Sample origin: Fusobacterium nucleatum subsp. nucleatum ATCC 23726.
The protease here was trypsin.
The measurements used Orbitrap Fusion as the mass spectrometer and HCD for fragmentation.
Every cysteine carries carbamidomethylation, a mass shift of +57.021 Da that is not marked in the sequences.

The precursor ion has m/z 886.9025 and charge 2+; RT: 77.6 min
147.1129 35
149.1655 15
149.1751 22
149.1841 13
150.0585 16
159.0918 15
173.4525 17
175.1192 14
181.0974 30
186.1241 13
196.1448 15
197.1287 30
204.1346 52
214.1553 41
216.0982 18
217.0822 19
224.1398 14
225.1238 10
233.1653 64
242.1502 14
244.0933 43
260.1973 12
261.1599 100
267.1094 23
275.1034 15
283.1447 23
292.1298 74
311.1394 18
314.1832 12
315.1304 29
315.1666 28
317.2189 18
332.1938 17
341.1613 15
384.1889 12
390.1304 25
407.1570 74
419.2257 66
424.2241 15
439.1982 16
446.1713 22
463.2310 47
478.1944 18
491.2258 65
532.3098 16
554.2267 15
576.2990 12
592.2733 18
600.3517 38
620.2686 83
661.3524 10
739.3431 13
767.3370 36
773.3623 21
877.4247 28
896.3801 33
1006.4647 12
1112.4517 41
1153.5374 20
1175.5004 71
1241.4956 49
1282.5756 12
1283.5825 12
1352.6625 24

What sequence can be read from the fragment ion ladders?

At charge 2+, a precursor m/z of 886.9025 gives a neutral mass of 1771.790 Da.

y series, read from the C-terminus, starting from water plus a proton (19.018):
y1 147.1129: +128.0951 = K
y2 204.1346: +57.0217 = G
y3 332.1938: +128.0592 = Q
y4 419.2257: +87.0319 = S
y5 532.3098: +113.0841 = L/I
y6 661.3524: +129.0426 = E
y8 877.4247: +216.0723 = a gap (could be D + T, or E + S, in either order)
y9 1006.4647: +129.0400 = E
y10 1153.5374: +147.0727 = F
y11 1282.5756: +129.0382 = E
The gap from the last y ion to the whole peptide (MH+) is 490.22, which corresponds to an open gap

b ladder, starting at 1.007 for a proton, read from the N-terminus:
b 225.1238: +224.1165 = an open gap
b 491.2258: +266.1020 = a gap (could be E + H, in either order)
b 620.2686: +129.0428 = E
b 767.3370: +147.0684 = F
b 896.3801: +129.0431 = E
b 1112.4517: +216.0716 = a gap (could be D + T, or E + S, in either order)
b 1241.4956: +129.0439 = E

Partial sequence: [224.1165][266.1020]EFE[216.0716]ELSQGK. Each L may be isoleucine.

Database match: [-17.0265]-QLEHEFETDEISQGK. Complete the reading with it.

The gap of 224.1165 is [-17.0265]-QL, calculated 224.116.
The gap of 266.1020 is EH, calculated 266.102.
The gap of 216.0716 is TD, calculated 216.075.
The whole peptide comes to 1771.790 Da, against 1771.790 measured.

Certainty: 0.99
Assignments: b5 at 620.2686; y4 at 419.2257; b4 at 491.2258; y2 at 204.1346; b10 at 1241.4956; a4 at 463.2310; b9 at 1112.4517; b6 at 767.3370; y1 at 147.1129; b7 at 896.3801; a2 at 197.1287; y8 at 877.4247; y3-NH3 at 315.1666; y10 at 1153.5374; a5 at 592.2733; y3 at 332.1938; y5 at 532.3098; y2-H2O at 186.1241; a6 at 739.3431; y9 at 1006.4647; y11 iso1 at 1283.5825; y11 at 1282.5756; y3-H2O at 314.1832; y6 at 661.3524; b2 at 225.1238